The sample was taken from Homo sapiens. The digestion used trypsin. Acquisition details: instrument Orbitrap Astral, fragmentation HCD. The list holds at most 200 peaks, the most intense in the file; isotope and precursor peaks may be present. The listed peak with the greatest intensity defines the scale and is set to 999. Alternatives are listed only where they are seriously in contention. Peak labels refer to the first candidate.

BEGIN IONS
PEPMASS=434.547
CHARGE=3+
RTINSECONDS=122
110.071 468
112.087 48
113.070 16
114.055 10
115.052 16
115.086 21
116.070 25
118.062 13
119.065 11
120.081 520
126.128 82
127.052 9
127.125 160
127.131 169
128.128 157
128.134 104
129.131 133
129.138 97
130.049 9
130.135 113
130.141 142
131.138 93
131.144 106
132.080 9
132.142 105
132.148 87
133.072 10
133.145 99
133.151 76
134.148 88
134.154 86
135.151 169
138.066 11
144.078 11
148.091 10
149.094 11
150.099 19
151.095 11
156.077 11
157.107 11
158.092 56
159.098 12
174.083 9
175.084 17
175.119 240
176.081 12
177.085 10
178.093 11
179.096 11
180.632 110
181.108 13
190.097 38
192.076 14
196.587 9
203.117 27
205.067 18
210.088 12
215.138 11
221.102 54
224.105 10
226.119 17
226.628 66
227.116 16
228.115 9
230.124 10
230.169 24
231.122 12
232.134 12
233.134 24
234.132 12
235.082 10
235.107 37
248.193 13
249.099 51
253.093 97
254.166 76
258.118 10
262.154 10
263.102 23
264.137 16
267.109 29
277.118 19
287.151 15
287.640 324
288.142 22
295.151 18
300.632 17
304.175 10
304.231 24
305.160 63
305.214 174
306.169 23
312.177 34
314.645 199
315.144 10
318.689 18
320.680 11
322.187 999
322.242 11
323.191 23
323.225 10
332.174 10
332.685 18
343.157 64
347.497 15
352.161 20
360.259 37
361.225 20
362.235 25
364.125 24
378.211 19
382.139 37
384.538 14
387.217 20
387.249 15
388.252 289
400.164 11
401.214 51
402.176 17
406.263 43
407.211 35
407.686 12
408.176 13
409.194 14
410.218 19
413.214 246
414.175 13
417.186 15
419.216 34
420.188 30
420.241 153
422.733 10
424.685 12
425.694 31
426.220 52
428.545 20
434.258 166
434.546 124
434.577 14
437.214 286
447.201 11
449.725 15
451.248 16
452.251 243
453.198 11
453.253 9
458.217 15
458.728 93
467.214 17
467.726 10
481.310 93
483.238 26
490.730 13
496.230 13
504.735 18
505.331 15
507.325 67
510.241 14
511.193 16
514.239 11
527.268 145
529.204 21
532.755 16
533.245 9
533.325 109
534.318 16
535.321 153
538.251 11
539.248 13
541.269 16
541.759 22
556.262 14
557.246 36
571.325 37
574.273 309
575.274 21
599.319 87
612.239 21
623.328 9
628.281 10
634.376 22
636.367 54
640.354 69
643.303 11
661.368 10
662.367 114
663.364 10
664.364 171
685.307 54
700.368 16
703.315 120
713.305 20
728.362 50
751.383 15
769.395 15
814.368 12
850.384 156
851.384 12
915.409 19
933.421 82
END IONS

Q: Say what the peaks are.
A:
175.119	y1
322.187	y2
437.214	y3
574.273	y4
287.640	y4++
703.315	y5
352.161	y5++
850.384	y6
425.694	y6++
452.251	b1
599.319	b2
728.362	b3
490.730	b5++
157.107	y1-H2O
158.092	y1-NH3
304.175	y2-H2O
305.160	y2-NH3
420.188	y3-NH3
556.262	y4-H2O
557.246	y4-NH3
685.307	y5-H2O
343.157	y5-H2O++
417.186	y6-NH3++
535.321	b2-CH4SO
664.364	b3-CH4SO
571.325	a2
700.368	a3
413.214	parent-CH4SO+++
428.545	parent-H2O+++
434.546	parent+++
235.107	DF-CO internal
249.099	EH-H2O internal
253.093	HD internal
263.102	DF internal
267.109	EH internal
277.118	FE internal
400.164	HDF internal
414.175	FEH internal
529.204	FEHD internal
110.071	Imm-H
112.087	Imm-R-NH3
120.081	Imm-F
305.214	intact tag
126.128	reporter ion
127.125	reporter ion
127.131	reporter ion
128.128	reporter ion
128.134	reporter ion
129.131	reporter ion
129.138	reporter ion
130.135	reporter ion
130.141	reporter ion
131.138	reporter ion
131.144	reporter ion
132.142	reporter ion
132.148	reporter ion
133.145	reporter ion
133.151	reporter ion
134.148	reporter ion
134.154	reporter ion
135.151	reporter ion
288.142	y4++ isotope
323.191	y2 isotope
453.253	b1 isotope
575.274	y4 isotope
851.384	y6 isotope

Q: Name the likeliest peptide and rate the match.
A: (tmtpro)-M(ox)FEHDFR, very strong

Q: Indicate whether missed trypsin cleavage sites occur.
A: No missed sites.